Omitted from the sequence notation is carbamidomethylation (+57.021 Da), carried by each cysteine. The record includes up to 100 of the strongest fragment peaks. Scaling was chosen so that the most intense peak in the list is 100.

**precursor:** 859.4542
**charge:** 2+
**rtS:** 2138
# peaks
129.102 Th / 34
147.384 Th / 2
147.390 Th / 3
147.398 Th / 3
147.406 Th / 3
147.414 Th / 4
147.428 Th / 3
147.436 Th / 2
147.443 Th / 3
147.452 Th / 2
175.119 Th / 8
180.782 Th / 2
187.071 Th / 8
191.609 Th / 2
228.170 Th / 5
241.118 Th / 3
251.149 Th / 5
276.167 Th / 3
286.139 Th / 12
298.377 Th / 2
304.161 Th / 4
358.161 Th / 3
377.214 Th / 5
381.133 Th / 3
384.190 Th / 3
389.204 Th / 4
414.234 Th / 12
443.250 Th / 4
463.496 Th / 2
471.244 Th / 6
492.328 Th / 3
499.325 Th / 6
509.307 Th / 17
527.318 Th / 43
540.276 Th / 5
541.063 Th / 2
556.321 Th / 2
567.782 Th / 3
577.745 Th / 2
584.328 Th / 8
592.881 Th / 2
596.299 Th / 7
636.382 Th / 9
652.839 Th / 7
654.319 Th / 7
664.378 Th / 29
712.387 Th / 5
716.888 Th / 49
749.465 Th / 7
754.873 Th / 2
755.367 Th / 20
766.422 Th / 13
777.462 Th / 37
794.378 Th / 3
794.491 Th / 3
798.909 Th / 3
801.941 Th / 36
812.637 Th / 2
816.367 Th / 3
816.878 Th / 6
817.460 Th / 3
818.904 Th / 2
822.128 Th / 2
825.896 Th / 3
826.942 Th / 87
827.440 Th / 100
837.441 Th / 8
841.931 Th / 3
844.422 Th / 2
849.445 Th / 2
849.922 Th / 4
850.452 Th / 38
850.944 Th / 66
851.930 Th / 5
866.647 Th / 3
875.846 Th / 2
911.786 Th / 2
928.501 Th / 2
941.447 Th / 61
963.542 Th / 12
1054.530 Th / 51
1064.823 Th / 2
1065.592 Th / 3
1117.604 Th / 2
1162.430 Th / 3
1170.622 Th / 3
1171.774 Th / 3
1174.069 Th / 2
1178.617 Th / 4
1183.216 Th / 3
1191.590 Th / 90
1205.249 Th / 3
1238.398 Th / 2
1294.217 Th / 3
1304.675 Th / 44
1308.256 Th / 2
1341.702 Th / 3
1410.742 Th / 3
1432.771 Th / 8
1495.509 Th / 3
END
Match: DAVKLHLWTNYTTR (confidence 99%)
Modifications: none
Monoisotopic mass: 1716.8948 Da
Mass error: -0.5 ppm
Cleavages seen: 13 of 13
Interpreted peaks: y9 = 1191.59, precursor-NH3(2+) = 850.94, y7 = 941.45, y8 = 1054.53, y11(2+) = 716.89, y10 = 1304.68, b5 = 527.32, precursor-H2O(2+) = 850.45, b7 = 777.46, y13(2+) = 801.94, b6 = 664.38, y6 = 755.37, b5-H2O = 509.31, y12(2+) = 766.42, b8 = 963.54, b3 = 286.14, b4 = 414.23, a6 = 636.38, b2 = 187.07, y11 = 1432.77, y1 = 175.12, y5 = 654.32, y9(2+) = 596.30, y10(2+) = 652.84, a7 = 749.47, a5 = 499.33, y3 = 377.21, int(VK) = 228.17, y4 = 540.28, int(LH) = 251.15, int(KLHL) = 492.33, b11 = 1341.70, y2 = 276.17

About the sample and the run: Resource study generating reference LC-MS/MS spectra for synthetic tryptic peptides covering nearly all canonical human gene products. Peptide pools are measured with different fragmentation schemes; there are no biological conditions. For these spectra the fragmentation method was HCD. Source: synthetic peptides.